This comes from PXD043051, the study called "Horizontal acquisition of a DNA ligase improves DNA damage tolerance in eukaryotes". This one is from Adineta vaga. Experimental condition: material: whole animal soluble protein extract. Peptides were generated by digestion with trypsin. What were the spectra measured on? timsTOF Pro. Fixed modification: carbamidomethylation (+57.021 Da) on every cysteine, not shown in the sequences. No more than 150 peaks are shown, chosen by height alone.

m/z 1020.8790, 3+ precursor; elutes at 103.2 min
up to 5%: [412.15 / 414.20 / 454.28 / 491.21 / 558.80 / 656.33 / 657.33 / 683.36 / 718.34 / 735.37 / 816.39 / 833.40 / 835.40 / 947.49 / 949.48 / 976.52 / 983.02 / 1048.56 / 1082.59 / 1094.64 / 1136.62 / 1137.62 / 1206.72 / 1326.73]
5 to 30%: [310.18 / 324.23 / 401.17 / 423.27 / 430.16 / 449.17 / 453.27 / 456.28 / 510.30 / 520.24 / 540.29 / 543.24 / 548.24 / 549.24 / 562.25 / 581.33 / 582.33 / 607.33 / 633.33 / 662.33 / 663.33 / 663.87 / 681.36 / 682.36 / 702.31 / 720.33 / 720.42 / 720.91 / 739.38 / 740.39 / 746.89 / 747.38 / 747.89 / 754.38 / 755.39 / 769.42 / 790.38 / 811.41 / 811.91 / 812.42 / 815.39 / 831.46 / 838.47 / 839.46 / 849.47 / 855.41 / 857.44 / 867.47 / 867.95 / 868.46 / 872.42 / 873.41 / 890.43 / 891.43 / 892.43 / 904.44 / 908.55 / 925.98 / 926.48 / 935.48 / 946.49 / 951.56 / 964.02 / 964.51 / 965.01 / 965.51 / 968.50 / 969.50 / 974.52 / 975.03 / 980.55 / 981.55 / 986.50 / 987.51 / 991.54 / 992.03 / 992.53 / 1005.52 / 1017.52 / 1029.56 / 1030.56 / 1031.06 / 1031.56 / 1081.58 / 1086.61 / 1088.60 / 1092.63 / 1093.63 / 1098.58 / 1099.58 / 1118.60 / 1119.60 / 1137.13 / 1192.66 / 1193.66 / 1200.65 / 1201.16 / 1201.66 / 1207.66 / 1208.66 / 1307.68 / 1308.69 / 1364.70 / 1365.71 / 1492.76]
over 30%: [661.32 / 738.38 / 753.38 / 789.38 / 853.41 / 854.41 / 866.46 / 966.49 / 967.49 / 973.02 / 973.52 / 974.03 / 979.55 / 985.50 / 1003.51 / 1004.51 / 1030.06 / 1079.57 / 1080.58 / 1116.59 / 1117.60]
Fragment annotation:
310.18  y2
423.27  y3
510.30  y4
681.36  y6
738.38  y7
853.41  y8
966.49  y9
1079.57  y10
540.29  y10²⁺
1192.66  y11
1307.68  y12
1364.70  y13
1492.76  y14
746.89  y14²⁺
811.41  y15²⁺
867.95  y16²⁺
973.02  y18²⁺
1029.56  y19²⁺
1136.62  y21²⁺
1200.65  y22²⁺
401.17  b4
548.24  b5
661.32  b6
789.38  b7
890.43  b8
1003.51  b9
1116.59  b10
1326.73  b12
835.40  y8-H2O
949.48  y9-NH3
964.02  y18-H2O²⁺
964.51  y18-NH3²⁺
872.42  b8-H2O
985.50  b9-H2O
1098.58  b10-H2O
520.24  a5
633.33  a6
1088.60  a10
414.20  QGDI internal
430.16  EQGD internal
453.27  PLLE internal
456.28  IQTL internal
491.21  DDFI internal
581.33  PLLEQ internal
454.28  PLLE internal 13C
549.24  b5 13C
582.33  PLLEQ internal 13C
662.33  b6 13C
663.33  b6 13C2
682.36  y6 13C
739.38  y7 13C
740.39  y7 13C2
747.38  y14²⁺ 13C
747.89  y14²⁺ 13C2
790.38  b7 13C
811.91  y15²⁺ 13C
812.42  y15²⁺ 13C2
854.41  y8 13C
855.41  y8 13C2
891.43  b8 13C
892.43  b8 13C2
965.01  y18-NH3²⁺ 13C
965.51  y18-NH3²⁺ 13C2
967.49  y9 13C
968.50  y9 13C2
969.50  y9 13C3
973.52  y18²⁺ 13C
974.03  y18²⁺ 13C2
974.52  y18²⁺ 13C3
986.50  b9-H2O 13C
987.51  b9-H2O 13C2
1004.51  b9 13C
1005.52  b9 13C2
1030.06  y19²⁺ 13C
1030.56  y19²⁺ 13C2
1031.06  y19²⁺ 13C3
1080.58  y10 13C
1081.58  y10 13C2
1082.59  y10 13C3
1099.58  b10-H2O 13C
1117.60  b10 13C
1118.60  b10 13C2
1119.60  b10 13C3
1137.13  y21²⁺ 13C
1137.62  y21²⁺ 13C2
1193.66  y11 13C
1201.16  y22²⁺ 13C
1201.66  y22²⁺ 13C2
1308.69  y12 13C
1365.71  y13 13C
Peptide: AVDDFIQTLIPLLEQGDIIIDGGNSLYK (prob. 99%)
Modified residues: none | Elemental formula: C139H222N32O45 | Theoretical neutral mass: 3059.6067 Da | Intensity explained: 75% | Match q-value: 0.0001 | Observed mass: 3059.615 Da